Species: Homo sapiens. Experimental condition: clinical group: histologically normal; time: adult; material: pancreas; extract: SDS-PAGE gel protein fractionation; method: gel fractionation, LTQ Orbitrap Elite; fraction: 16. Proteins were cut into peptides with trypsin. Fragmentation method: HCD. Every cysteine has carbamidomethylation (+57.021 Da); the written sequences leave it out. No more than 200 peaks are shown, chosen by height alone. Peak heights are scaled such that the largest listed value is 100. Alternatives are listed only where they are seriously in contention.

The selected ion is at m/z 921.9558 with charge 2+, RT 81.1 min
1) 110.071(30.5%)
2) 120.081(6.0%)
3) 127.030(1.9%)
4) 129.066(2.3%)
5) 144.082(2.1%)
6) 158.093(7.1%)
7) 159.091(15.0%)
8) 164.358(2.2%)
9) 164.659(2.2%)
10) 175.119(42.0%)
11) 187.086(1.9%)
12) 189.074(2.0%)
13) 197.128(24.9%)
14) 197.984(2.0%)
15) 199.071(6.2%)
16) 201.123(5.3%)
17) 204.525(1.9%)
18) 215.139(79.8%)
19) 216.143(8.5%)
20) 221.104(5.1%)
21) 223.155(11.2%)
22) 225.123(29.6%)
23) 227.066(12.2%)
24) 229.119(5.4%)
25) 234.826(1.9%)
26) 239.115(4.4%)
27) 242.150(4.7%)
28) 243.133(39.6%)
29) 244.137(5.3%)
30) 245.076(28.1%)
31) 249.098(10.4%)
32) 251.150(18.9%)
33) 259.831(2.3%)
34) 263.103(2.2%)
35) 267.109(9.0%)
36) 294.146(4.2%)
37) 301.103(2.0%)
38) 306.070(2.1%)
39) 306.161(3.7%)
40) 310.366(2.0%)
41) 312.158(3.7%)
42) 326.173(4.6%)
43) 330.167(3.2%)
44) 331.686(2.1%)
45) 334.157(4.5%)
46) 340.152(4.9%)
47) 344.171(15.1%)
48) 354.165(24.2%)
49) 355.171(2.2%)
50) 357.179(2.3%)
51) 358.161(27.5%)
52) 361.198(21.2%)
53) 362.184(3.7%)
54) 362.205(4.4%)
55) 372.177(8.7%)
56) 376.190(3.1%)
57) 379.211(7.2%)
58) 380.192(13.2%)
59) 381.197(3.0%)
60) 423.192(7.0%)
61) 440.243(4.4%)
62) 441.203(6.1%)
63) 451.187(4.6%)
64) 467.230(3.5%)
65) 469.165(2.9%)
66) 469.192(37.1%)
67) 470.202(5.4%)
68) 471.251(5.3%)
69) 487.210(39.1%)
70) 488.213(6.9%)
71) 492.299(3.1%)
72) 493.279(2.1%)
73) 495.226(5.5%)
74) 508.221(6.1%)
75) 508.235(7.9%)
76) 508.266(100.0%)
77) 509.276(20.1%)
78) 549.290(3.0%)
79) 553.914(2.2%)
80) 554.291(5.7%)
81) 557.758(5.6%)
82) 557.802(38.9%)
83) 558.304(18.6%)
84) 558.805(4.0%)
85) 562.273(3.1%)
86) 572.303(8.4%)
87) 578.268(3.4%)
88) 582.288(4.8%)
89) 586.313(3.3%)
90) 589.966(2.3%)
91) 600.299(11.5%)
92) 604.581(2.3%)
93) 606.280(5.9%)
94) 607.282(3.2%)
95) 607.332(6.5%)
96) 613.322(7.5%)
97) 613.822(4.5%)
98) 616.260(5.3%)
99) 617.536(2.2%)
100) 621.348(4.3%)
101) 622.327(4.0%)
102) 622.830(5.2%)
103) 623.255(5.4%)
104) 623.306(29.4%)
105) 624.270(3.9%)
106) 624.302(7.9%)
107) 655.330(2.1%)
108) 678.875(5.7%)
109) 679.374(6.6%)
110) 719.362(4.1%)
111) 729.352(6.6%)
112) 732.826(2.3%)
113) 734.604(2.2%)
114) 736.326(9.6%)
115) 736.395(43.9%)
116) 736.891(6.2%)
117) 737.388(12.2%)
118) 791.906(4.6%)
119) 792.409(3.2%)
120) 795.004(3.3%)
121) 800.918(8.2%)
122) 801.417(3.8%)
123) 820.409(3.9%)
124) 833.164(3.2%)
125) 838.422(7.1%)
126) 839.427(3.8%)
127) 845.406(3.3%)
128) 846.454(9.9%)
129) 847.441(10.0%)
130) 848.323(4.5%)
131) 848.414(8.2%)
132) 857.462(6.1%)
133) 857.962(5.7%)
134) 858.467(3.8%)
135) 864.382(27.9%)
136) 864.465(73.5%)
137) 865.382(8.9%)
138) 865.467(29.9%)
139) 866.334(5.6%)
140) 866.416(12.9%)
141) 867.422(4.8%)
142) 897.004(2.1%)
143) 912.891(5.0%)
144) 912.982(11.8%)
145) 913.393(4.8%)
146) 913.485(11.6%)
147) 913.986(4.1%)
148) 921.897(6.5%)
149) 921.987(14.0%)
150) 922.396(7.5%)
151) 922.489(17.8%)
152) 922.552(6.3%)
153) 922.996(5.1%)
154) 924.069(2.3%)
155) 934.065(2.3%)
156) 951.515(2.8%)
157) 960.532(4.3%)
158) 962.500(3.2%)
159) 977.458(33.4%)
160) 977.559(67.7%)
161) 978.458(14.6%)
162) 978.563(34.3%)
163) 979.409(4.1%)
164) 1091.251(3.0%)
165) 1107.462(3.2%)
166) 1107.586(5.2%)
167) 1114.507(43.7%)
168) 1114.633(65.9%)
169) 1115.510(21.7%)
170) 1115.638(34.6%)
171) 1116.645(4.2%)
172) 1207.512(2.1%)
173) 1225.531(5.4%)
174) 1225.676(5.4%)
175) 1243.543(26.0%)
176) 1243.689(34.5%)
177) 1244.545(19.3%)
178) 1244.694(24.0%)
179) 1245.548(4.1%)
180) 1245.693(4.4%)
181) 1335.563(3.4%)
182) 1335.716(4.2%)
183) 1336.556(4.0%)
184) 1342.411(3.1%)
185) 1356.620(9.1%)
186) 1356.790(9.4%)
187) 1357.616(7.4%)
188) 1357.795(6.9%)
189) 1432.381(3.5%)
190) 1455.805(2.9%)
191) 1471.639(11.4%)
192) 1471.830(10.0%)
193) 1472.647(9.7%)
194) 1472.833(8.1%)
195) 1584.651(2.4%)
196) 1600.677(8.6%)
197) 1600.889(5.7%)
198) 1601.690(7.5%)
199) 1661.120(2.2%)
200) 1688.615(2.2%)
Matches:
#1 ELEDLEHLQLDFWR	confident
Modified residues: none | Calculated monoisotopic mass: 1841.8948 Da | Bond coverage: 5 of 13 | Observed mass: 1841.897 Da | Order not fixed by the main ion series: E1-L2, D4-D11
Labelled peaks:
y1: 175.12
y2: 361.20
y3: 508.27
b2: 243.13
b3: 372.18
y1-NH3: 158.09
y2-NH3: 344.17
b2-H2O: 225.12
b3-H2O: 354.17
b4-H2O: 469.19
a2: 215.14
internal LED-H2O: 340.15
internal QLD: 357.18
internal LED: 358.16
internal LEH-H2O: 362.18
internal HLQ: 379.21
internal LEH: 380.19
internal LEHL: 493.28
imm H: 110.07
imm F: 120.08
imm W: 159.09
a2 13C: 216.14
b2 13C: 244.14
b3-H2O 13C: 355.17
internal LEH 13C: 381.20